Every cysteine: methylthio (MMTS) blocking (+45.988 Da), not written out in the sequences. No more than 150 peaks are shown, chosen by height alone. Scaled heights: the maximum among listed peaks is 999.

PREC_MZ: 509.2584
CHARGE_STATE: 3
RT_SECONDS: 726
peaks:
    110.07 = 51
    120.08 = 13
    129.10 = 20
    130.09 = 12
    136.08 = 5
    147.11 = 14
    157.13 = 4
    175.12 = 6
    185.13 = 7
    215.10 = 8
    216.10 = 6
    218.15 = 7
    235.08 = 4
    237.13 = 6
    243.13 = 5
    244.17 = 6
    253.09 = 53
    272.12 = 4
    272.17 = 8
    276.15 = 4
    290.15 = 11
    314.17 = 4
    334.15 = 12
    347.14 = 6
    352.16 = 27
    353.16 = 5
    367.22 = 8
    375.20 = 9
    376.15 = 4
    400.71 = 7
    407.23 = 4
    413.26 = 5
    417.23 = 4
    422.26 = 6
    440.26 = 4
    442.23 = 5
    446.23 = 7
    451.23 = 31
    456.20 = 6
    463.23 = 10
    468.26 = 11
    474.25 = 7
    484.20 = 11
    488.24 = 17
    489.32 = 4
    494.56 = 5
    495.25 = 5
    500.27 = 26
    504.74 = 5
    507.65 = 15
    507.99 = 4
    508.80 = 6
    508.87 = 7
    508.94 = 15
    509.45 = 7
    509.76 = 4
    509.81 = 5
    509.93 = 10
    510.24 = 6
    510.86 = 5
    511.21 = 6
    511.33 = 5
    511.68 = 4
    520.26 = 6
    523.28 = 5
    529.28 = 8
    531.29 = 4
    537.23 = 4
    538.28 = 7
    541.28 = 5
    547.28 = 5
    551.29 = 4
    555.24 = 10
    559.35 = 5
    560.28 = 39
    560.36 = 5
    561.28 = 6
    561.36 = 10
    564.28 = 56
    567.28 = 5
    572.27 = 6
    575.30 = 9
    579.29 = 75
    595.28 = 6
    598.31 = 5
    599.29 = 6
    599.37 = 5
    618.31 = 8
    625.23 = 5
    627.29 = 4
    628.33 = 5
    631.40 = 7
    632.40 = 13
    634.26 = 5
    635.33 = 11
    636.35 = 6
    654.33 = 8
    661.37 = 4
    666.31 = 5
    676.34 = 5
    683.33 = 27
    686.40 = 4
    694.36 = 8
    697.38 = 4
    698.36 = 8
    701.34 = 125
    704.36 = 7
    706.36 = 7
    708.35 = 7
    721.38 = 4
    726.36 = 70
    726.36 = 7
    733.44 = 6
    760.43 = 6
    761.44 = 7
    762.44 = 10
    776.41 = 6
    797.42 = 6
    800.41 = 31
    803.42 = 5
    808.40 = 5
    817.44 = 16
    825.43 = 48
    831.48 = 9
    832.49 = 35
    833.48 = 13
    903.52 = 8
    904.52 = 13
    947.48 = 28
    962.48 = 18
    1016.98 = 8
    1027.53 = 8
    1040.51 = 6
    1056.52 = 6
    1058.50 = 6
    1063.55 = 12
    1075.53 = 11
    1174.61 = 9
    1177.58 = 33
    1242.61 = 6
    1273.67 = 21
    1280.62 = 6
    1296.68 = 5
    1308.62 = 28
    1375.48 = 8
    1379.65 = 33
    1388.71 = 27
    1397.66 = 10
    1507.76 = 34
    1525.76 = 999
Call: HDVVQFVHTNMAK
Confidence: confident
Close rivals: nothing close
Chemical formula: C67H104N20O19S; Explained intensity: 71%; Species: Trypanosoma brucei; Observed mass: 1524.753 Da
Explained peaks:
ion	m/z
y1 +K	147.11
y2 +A	218.15
y4 +NM	463.23
y5 +T	564.28
y6 +H	701.34
y7 +V	800.41
y7^2+	400.71
y8 +F	947.48
y9 +Q	1075.53
y9^2+	538.28
y10 +V	1174.61
y11 +V	1273.67
y12 +D	1388.71
b2 +HD	253.09
b3 +V	352.16
b4 +V	451.23
b5 +Q	579.29
b5^2+	290.15
b6 +F	726.36
b7 +V	825.43
b8 +H	962.48
b10 +TN	1177.58
b11 +M	1308.62
b12 +A	1379.65
y1-18	129.10
y1-17	130.09
y6-18	683.33
y9-17	1058.50
y11-18^2+	628.33
b2-18	235.08
b3-18	334.15
b6-18	708.35
b7-17	808.40
a6	698.36
a11	1280.62
precursor	1525.76
int(TN)	216.10
int(VH)	237.13
int(DVV)	314.17
int(HTN)	353.16
int(HTNM)	484.20
Imm-H	110.07
Imm-F	120.08

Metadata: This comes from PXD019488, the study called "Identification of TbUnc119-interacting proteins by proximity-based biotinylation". The sample comes from Trypanosoma brucei. Sample details: strain: procyclic form; material: cells; genotype: N-terminal BioID2 fusion of TbUnc119 (3HA-BioID2-TbUnc119), cumate-inducible; treatment: proximity biotinylation bait: TbUnc119; extract: streptavidin affinity-purified biotinylated proteins, on-bead trypsin digest. Proteolysis was carried out with trypsin. Spectra from TripleTOF 5600.